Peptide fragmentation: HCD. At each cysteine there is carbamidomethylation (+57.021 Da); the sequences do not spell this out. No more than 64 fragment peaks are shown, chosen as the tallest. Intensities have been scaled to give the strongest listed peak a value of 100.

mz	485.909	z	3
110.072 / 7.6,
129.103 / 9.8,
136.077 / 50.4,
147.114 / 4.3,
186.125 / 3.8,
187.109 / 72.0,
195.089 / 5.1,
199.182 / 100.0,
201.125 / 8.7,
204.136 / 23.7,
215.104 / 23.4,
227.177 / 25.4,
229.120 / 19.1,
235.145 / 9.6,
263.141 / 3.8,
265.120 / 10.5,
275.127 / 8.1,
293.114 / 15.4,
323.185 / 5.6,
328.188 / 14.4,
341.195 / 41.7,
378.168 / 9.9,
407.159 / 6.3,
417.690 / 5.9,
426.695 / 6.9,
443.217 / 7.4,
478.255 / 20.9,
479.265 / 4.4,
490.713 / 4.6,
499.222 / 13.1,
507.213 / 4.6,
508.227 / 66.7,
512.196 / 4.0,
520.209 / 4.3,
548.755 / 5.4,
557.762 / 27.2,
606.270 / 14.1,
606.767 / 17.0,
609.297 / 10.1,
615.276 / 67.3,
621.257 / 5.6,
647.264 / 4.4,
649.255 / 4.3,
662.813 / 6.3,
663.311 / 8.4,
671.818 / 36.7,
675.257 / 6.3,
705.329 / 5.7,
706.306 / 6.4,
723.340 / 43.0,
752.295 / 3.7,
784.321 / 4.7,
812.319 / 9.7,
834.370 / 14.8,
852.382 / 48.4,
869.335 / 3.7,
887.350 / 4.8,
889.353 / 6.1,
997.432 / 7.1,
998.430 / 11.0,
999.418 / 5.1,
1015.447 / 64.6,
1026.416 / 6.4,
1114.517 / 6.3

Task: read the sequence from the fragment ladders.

Charge 3+ and m/z 485.909 put the neutral mass of the precursor at 1454.705 Da.

y series, C-terminal end first, starting from the mass of water plus a proton (19.018):
y1 147.114: +128.096 = K
y2 204.136: +57.022 = G
y3 341.195: +137.059 = H
y4 478.255: +137.060 = H
y5 609.297: +131.042 = M
y6 723.340: +114.043 = N
y7 852.382: +129.042 = E
y8 1015.447: +163.065 = Y
y9 1114.517: +99.070 = V
Interval from the last y ion to the full peptide (MH+): 341.20 = an unassigned stretch

What the steps support is {341.20}VYENMHHGK; they leave the rest open.

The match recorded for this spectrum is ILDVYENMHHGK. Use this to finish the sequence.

341.20 Da is ILD, whose residues add up to 341.195.
Total: 1454.698 Da calculated, 1454.705 Da from the precursor.

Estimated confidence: 99%
Labelled peaks: H immonium (110.07) | y1-H2O (129.10) | Y immonium (136.08) | y1 (147.11) | y2-H2O (186.13) | y2-NH3 (187.11) | internal HG (195.09) | a2 (199.18) | internal LD-CO (201.13) | y2 (204.14) | internal DV (215.10) | b2 (227.18) | internal LD (229.12) | internal VY-CO (235.15) | internal VY (263.14) | internal YE-CO (265.12) | internal HH (275.13) | internal YE (293.11) | y3-H2O (323.19) | internal LDV (328.19) | y3 (341.20) | internal DVY (378.17) | internal YEN (407.16) | y7-H2O²⁺ (417.69) | y7²⁺ (426.70) | y4 (478.26) | y8-H2O²⁺ (499.22) | internal DVYE (507.21) | y8²⁺ (508.23) | internal ENMH (512.20) | internal NMHH (520.21) | y9-H2O²⁺ (548.76) | y9²⁺ (557.76) | y10-H2O²⁺ (606.27) | y10-NH3²⁺ (606.77) | y5 (609.30) | y10²⁺ (615.28) | y11-H2O²⁺ (662.81) | y11-NH3²⁺ (663.31) | y11²⁺ (671.82) | y6 (723.34) | y7-H2O (834.37) | y7 (852.38) | y8-H2O (997.43) | y8-NH3 (998.43) | y8 (1015.45) | y9 (1114.52)